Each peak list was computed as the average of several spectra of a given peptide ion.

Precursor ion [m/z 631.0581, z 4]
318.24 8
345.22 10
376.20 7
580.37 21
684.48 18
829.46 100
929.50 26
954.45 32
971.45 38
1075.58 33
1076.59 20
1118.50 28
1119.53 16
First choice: QHALFSGDDFLNTFVTEHSSIR (uncertain)
Explained peaks:
  580.37 b5-NH3
  684.48 b6
  829.46 y7
  971.45 b9
  1075.58 y9
  1076.59 y9 M+1
  1118.50 b10
  1119.53 b10 M+1

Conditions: Biological source: Escherichia coli. Peptide fragmentation: HCD. Low-resolution MS/MS; allow 0.5 m/z on fragment masses.